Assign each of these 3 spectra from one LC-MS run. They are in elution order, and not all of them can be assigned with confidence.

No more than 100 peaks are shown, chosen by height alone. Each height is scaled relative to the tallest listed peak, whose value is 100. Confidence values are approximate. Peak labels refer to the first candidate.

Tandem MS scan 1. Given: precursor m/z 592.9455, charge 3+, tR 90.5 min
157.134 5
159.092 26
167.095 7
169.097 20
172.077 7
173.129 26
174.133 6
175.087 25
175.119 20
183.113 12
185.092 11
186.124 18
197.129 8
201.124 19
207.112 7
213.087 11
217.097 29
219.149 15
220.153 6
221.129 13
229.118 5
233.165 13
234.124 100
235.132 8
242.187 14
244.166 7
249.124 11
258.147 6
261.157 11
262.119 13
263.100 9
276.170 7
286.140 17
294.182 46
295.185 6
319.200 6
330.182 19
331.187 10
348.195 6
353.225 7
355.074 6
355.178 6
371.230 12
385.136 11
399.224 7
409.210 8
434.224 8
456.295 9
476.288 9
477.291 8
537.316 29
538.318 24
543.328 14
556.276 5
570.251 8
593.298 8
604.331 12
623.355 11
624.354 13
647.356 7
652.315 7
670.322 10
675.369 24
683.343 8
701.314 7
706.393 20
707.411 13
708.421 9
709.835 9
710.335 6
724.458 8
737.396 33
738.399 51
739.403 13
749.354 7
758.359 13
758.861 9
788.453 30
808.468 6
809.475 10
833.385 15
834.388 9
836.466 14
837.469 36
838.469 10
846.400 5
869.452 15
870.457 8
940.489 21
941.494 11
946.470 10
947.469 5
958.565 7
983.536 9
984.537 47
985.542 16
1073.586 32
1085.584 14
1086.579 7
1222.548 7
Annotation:
294.182	y(2) +FK
409.210	y(3) +D
556.276	y(4) +F
670.322	y(5) +N
833.385	y(6) +Y
946.470	y(7) +L
652.315	y(10) 2+ +GDK(+57.02)
709.835	y(11) 2+ +D
758.359	y(12) 2+ +P
262.119	b(2) +NF
276.170	y(2)-H2O
749.354	y(12)-H2O 2+
234.124	a(2)
295.185	y(2) isotope
710.335	y(11) 2+ isotope
758.861	y(12) 2+ isotope
834.388	y(6) isotope
947.469	y(7) isotope
ID: NFPDGDK(+57.02)LYNFDFK
Est. probability: 0.65
Alternative assignments: NFPDGD(+57.02)KLYNFDFK (confidence 0.05); anything else (confidence 0.30)
The doubt is over which residue is modified.

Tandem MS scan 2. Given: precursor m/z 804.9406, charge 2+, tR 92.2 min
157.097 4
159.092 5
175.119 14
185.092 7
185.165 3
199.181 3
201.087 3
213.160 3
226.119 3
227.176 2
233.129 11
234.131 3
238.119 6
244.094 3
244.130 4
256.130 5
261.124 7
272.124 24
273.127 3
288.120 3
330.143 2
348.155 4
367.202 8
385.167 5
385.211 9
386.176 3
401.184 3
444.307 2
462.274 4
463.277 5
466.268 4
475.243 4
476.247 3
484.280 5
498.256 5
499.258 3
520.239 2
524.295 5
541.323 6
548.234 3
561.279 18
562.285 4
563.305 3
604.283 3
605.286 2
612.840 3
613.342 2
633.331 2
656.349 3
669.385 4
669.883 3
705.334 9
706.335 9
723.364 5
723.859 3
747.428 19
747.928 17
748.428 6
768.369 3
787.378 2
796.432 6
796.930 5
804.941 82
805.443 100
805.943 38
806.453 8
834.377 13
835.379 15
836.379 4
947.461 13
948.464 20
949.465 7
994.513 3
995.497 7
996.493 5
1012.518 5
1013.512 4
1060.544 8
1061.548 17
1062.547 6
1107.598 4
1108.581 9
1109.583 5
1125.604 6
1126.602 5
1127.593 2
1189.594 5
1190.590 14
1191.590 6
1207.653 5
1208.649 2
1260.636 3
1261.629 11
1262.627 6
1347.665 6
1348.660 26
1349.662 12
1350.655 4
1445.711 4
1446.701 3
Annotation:
175.119	y(1) +R
444.307	y(3) +RI
541.323	y(4) +D(-18.01)
656.349	y(5) +D
1012.518	y(8) +NIE
1125.604	y(9) +I
563.305	y(9) 2+
612.840	y(10) 2+ +V
669.385	y(11) 2+ +L
747.428	y(13) 2+ +GV
272.124	b(3) +DGV
385.211	b(4) +L
484.280	b(5) +V
524.295	y(4)-NH3
768.369	y(6)-NH3
994.513	y(8)-H2O
995.497	y(8)-NH3
498.256	y(8)-NH3 2+
1107.598	y(9)-H2O
1108.581	y(9)-NH3
1207.653	y(10)-NH3
367.202	b(4)-H2O
466.268	b(5)-H2O
244.130	a(3)
796.432	precursor-NH3 2+
804.941	precursor 2+
273.127	b(3) isotope
613.342	y(10) 2+ isotope
669.883	y(11) 2+ isotope
747.928	y(13) 2+ isotope
748.428	y(13) 2+ 2nd isotope
796.930	precursor-NH3 2+ isotope
805.443	precursor 2+ isotope
805.943	precursor 2+ 2nd isotope
996.493	y(8)-NH3 isotope
1109.583	y(9)-NH3 isotope
1126.602	y(9) isotope
1208.649	y(10)-NH3 isotope
ID: DGVLVINIEDD(-18.01)RIR
Est. probability: 0.90

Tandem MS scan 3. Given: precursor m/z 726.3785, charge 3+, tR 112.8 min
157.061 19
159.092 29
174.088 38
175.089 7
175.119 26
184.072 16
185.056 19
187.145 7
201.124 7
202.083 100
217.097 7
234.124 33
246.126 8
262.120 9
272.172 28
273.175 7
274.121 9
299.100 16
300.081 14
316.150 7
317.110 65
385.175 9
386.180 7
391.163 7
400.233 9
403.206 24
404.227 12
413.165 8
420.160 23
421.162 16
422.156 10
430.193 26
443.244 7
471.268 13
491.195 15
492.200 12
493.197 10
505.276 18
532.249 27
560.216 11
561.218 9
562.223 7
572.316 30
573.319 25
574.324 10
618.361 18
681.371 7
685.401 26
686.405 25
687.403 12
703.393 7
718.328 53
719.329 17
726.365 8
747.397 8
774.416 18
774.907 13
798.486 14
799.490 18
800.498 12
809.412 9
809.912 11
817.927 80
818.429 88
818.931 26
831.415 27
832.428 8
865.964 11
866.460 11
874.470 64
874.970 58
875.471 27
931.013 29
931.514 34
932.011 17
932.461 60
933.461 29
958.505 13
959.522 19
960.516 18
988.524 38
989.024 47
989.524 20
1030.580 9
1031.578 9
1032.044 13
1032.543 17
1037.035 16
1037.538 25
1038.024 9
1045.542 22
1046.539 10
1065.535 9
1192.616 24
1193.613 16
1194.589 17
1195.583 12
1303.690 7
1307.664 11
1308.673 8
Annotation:
175.119	y(1) +R
403.206	y(3) +NN
532.249	y(4) +E
718.328	y(5) +W
831.415	y(6) +L
932.461	y(7) +T
1045.542	y(8) +I
1192.616	y(9) +F
1303.690	y(10)-NH3
159.092	immonium W
719.329	y(5) isotope
933.461	y(7) isotope
1046.539	y(8) isotope
1193.613	y(9) isotope
ID: HTELVSW(+3.99)KFITLWENNR
Est. probability: 0.65
Alternative assignments: anything else (confidence 0.35)

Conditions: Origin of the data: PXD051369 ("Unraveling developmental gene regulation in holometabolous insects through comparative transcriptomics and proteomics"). Sample organism: Bombyx mori. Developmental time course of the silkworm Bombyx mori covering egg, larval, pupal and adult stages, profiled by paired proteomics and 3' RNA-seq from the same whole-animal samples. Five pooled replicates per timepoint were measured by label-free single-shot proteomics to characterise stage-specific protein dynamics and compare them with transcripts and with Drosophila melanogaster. Sample conditions: material: whole animal; time: egg, freshly laid (white); stage: egg. Digested with trypsin. Acquired on Orbitrap Exploris 480 with HCD.